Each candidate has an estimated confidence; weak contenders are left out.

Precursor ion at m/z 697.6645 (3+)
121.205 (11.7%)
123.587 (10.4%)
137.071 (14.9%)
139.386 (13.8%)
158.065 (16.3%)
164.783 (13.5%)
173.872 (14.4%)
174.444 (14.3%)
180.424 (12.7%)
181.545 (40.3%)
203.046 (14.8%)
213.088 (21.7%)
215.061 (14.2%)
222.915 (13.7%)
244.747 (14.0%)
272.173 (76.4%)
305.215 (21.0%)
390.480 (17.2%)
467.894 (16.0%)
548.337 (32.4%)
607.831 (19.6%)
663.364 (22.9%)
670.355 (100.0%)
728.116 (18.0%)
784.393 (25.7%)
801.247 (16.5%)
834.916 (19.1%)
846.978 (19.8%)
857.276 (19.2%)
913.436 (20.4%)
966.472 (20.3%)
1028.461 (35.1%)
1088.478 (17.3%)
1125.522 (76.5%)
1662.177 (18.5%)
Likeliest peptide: DK[+304.2071]DSSEPDENPATEPR
Est. probability: 0.99
Also possible: none
Chemical formula: C79[13C]7H136N22[15N]2O36
Matched intensity: 53%
Protein: Hepatic and glial cell adhesion molecule (Hepacam, Q640R3)
Position in protein: 317-332
Organism: Mus musculus
Order taken from the database: D1-K2, S4-E6, P11-E14, P15-R16
Peak identities:
mz,ion
272.173,y2
670.355,y6
784.393,y7
913.436,y8
1028.461,y9
1125.522,y10
548.337,b2
663.364,b3
966.472,b6
213.088,internal PD
305.215,tag ion

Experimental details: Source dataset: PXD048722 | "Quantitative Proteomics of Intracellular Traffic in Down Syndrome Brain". The origin of the sample is Mus musculus. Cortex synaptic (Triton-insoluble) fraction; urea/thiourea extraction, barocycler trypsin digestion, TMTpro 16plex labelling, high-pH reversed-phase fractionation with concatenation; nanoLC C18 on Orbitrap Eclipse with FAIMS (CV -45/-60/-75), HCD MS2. Digestion of the proteins employed trypsin.